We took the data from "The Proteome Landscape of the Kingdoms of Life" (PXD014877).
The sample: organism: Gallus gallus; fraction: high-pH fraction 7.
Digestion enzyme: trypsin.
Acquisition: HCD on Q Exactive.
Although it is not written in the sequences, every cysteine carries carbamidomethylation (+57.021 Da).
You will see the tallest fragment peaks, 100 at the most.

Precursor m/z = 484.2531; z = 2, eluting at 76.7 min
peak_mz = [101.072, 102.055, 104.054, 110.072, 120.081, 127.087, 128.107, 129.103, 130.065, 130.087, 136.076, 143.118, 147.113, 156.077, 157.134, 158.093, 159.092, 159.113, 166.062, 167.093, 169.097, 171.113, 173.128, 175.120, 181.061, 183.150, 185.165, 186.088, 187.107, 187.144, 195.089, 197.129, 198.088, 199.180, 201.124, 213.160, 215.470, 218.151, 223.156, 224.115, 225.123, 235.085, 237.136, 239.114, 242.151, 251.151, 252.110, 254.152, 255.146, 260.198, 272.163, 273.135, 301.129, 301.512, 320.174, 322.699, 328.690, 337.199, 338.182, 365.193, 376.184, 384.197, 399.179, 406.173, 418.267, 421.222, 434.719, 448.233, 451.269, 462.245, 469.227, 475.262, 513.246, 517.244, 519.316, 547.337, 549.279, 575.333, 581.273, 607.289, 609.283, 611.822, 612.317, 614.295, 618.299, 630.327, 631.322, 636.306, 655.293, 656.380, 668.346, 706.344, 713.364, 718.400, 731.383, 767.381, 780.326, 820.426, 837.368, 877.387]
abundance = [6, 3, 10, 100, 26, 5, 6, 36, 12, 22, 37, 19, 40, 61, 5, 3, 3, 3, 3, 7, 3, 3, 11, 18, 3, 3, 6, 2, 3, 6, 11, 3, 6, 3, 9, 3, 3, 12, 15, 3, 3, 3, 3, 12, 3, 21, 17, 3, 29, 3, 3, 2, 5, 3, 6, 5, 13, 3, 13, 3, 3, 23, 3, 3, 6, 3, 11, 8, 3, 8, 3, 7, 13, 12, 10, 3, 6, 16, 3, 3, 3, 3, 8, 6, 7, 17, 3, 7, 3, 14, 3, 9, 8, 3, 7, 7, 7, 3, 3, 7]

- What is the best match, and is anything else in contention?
  VTHLFDVH
Match confidence: near certain

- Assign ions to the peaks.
  immonium H at 110.072 | immonium F at 120.081 | y1+ at 156.077 | a2+ at 173.128 | b2+ at 201.124 | y2-H2O+ at 237.136 | y2+ at 255.146 | b3-H2O+ at 320.174 | b3+ at 338.182 | y6++ at 384.197 | y7++ at 434.719 | b4+ at 451.269 | HLFD internal at 513.246 | y4+ at 517.244 | y5-H2O+ at 612.317 | y5+ at 630.327 | b6+ at 713.364 | y6+ at 767.381

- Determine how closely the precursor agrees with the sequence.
  Error in ppm: -0.7 (calculated m/z 484.2534).

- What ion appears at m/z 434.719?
  Identity of m/z 434.719: y7++ - the last 7 residues (THLFDVH), charge 2+.

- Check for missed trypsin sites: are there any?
  No.

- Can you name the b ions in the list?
  b2, b3, b4 and b6.